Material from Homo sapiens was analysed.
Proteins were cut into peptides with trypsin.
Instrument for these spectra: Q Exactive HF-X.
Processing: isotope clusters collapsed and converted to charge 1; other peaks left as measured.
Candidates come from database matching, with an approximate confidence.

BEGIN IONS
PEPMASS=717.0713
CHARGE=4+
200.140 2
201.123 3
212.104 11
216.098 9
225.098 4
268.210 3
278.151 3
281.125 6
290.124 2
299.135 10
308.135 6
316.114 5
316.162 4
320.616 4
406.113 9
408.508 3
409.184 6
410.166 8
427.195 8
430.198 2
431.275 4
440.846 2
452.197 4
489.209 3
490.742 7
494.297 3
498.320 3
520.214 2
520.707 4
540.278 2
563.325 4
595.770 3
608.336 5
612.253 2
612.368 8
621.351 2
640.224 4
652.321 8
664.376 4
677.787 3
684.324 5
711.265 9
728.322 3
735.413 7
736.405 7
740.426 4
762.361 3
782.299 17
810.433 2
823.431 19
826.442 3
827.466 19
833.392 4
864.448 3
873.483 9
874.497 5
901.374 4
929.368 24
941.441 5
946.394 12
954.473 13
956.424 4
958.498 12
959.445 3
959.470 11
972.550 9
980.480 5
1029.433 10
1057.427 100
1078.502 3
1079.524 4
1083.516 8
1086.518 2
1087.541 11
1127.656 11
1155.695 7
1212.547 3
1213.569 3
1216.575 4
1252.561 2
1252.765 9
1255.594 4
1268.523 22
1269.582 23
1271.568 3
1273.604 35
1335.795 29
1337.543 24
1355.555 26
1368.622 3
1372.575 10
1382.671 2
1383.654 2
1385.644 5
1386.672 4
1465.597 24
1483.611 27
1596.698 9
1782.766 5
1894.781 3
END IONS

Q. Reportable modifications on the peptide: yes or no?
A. Yes, the peptide bears phosphorylation on T3.

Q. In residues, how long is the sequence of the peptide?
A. It contains 25 residues.

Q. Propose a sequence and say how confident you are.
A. HST(+79.97)PHAAFQPNSQIGEEMSQNSFIK
Estimated confidence: very likely
Alternatives: HS(+79.97)TPHAAFQPNSQIGEEMSQNSFIK (long shot)

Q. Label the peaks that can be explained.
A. 1057.427 (b9), 1483.611 (b13), 1355.555 (b12), 1337.543 (b12-H2O), 1465.597 (b13-H2O), 929.368 (b8), 1269.582 (y11), 1268.523 (b11), 823.431 (y7), 782.299 (b7), 954.473 (y8), 212.104 (int(PN)), 1029.433 (a9), 299.135 (int(PNS)), 1596.698 (b14), 216.098 (int(SQ)), 406.113 (b3), 711.265 (b6), 652.321 (int(PHAAFQ)), 427.195 (int(QPNS)), 1083.516 (y9), 736.405 (y6), 281.125 (int(PNS-H2O)), 308.135 (b3-H3PO4), 1782.766 (b16), 608.336 (y5), 316.114 (int(GEE)), 1385.644 (b13-H3PO4), 684.324 (b7-H3PO4), 901.374 (a8), 640.224 (b5), 225.098 (b2), 520.707 (b9-NH3^2), 320.616 (b5^2), 959.445 (b9-H3PO4), 1894.781 (b17-NH3), 494.297 (y4), 520.214 (b9-H2O^2), 540.278 (int(PNSQI)), 1252.561 (y11-NH3), 1382.671 (y12)

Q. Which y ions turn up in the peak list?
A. y4, y5, y6, y7, y8, y9, y11 and y12.

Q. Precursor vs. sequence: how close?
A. That is an error of -1.0 ppm, since the calculated m/z is 717.0720.